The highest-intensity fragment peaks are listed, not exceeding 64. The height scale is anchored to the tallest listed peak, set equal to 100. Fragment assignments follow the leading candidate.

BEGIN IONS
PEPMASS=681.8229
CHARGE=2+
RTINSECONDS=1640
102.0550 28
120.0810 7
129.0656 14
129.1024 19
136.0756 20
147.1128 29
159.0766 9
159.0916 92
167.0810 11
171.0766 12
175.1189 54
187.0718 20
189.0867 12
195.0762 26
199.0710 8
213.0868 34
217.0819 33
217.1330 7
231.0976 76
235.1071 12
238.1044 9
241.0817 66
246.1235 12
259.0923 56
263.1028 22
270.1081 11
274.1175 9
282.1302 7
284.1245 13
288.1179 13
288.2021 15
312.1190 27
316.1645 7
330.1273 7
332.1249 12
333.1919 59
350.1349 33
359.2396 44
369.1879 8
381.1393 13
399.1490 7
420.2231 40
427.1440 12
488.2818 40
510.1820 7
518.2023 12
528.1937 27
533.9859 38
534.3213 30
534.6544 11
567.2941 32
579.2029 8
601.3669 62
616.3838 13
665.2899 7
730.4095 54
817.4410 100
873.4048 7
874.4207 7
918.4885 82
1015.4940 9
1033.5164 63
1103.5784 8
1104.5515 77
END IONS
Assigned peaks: y1 +R 175.1189, y2 +I 288.2021, y3 +A 359.2396, y4 +E 488.2818, y5 +L 601.3669, y6 +E 730.4095, y7 +S 817.4410, y8 +T 918.4885, y9 +D 1033.5164, y10 +A 1104.5515, b2 +EE 259.0923, b3 +A 330.1273, b2-H2O 241.0817, b3-H2O 312.1190, b4-H2O 427.1440, b5-H2O 528.1937, a1 102.0550, a2 231.0976, int. AD-CO 159.0766, int. TS-H2O 171.0766, int. AD 187.0718, int. TS 189.0867, int. DT-H2O 199.0710, int. DT 217.0819, int. ADT-H2O 270.1081, int. ADT 288.1179
ID: EEADTSELEAIR (confidence 99%)
Mods: none; Elemental formula: C55H91N15O25; Calculated mass: 1361.6311 Da; Mass error: +0.1 ppm; Matched intensity: 59%; Cleavages seen: 10 of 11; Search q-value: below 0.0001; Protein: Outer membrane efflux protein (MXAN_4176, Q1D4S2); Location: 140-151; Observed mass: 1361.631 Da; Residues whose order the peaks leave open: none

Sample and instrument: Source organism: Myxococcus xanthus DK 1622. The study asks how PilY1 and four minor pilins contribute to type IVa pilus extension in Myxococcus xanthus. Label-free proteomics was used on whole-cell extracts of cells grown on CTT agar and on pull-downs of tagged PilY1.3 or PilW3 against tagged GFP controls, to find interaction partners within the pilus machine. Sample details: strain: DK1622 derivative. Proteins were digested with trypsin. The experiment used Q Exactive as its mass spectrometer.